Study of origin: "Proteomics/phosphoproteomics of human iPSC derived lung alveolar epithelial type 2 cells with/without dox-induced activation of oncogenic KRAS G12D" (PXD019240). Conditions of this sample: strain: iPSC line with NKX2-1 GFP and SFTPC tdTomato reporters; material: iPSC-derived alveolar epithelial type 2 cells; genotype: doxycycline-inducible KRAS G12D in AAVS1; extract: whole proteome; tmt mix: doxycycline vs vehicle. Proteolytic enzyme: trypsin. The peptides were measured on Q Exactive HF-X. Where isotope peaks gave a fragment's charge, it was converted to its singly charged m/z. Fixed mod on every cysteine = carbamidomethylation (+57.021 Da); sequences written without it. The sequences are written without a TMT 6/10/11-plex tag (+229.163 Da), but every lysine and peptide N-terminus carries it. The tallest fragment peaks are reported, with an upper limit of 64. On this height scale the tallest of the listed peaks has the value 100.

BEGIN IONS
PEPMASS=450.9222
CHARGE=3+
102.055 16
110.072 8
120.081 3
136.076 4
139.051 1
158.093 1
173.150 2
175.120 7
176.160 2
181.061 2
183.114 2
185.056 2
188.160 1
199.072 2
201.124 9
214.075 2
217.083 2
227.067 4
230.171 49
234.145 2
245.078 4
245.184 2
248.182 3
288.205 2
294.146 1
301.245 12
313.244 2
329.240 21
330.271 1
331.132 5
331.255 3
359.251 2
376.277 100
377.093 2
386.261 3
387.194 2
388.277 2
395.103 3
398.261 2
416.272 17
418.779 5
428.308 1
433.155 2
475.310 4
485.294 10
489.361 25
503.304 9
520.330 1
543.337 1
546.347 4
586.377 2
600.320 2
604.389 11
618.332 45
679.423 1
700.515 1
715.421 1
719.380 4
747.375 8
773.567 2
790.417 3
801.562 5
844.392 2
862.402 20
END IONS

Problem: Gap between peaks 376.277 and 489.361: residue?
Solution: The gap is 113.084, which matches leucine or isoleucine (L/I), residue mass 113.084.

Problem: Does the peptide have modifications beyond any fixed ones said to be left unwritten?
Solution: No.

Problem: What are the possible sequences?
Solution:
- VSSDEDLK: 0.99

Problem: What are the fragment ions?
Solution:
m/z 376.277: y(1)
m/z 230.171: cleaved tag
m/z 618.332: b(4)
m/z 489.361: y(2)
m/z 329.240: b(1)
m/z 862.402: b(6)
m/z 416.272: b(2)
m/z 102.055: imm(E)
m/z 301.245: a(1)
m/z 604.389: y(3)
m/z 485.294: b(3)-H2O
m/z 503.304: b(3)
m/z 747.375: b(5)
m/z 245.078: int. DE
m/z 475.310: a(3)
m/z 227.067: int. DE-H2O
m/z 719.380: a(5)
m/z 844.392: b(6)-H2O
m/z 398.261: b(2)-H2O
m/z 586.377: y(3)-H2O
m/z 388.277: a(2)
m/z 217.083: int. DE-CO
m/z 600.320: b(4)-H2O
m/z 359.251: y(1)-NH3
m/z 245.184: y(2)++
m/z 715.421: y(4)-H2O